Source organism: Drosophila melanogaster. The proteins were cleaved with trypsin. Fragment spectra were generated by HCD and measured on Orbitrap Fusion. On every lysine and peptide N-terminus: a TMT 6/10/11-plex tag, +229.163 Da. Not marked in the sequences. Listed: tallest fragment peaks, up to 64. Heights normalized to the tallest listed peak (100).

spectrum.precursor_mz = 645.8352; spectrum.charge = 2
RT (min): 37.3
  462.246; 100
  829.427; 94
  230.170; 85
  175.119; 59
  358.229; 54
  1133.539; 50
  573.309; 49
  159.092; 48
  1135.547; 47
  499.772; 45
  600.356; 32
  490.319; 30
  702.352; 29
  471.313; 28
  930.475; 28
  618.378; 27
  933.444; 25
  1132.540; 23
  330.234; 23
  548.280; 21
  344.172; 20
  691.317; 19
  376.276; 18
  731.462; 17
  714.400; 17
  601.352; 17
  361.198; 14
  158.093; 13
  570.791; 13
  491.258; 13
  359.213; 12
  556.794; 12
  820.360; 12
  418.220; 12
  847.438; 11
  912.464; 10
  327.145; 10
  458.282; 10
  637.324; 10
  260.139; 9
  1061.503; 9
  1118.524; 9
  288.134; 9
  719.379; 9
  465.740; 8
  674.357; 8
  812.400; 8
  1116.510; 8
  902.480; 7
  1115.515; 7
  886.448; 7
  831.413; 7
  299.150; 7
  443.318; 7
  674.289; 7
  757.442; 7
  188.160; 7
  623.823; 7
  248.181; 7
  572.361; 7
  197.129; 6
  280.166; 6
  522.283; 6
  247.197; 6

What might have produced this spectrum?
QLENDTWR
Confidence in the match: 99%

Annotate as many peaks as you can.
* 462.246 = y3
* 829.427 = b5
* 230.170 = intact tag
* 175.119 = y1
* 358.229 = b1
* 159.092 = W immonium
* 600.356 = b3
* 471.313 = b2
* 930.475 = b6
* 933.444 = y7
* 330.234 = a1
* 344.172 = y2-NH3
* 691.317 = y5
* 714.400 = b4
* 361.198 = y2
* 158.093 = y1-NH3
* 820.360 = y6
* 912.464 = b6-H2O
* 637.324 = precursor-NH3++
* 260.139 = int TW-CO
* 288.134 = int TW
* 812.400 = b5-NH3
* 902.480 = a6
* 443.318 = a2
* 674.289 = y5-NH3
* 572.361 = a3

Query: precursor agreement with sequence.
We calculate m/z 645.8356, so the error is -0.7 ppm.

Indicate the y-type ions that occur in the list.
y1, y2, y3, y5, y6 and y7.